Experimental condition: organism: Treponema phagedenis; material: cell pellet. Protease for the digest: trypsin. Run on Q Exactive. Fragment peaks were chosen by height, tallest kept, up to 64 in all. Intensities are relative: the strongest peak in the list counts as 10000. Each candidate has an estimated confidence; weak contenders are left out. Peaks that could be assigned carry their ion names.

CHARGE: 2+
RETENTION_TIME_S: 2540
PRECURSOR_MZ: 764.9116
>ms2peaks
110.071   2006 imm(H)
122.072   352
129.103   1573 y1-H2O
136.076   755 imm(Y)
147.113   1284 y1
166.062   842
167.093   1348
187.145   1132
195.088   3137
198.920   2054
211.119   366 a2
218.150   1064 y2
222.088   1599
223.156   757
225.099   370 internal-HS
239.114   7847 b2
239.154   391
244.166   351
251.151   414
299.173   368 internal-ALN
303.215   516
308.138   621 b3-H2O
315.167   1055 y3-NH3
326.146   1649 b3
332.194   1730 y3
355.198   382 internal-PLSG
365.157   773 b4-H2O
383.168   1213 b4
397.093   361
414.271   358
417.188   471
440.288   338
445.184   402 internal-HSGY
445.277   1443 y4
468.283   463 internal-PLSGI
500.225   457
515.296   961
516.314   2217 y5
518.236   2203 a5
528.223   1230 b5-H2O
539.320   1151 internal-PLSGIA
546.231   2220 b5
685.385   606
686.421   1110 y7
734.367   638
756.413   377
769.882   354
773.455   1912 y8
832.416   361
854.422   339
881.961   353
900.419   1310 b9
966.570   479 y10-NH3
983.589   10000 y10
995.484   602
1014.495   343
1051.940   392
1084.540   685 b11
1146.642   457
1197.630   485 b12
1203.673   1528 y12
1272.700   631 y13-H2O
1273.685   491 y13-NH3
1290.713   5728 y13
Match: THSGYPLSGIALNAK - 0.99
Mods: none
Calculated mass: 1527.8045 Da
Mass error: +2.7 ppm
Intensity explained: 74%
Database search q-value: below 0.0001
Neutral mass: 1527.809 Da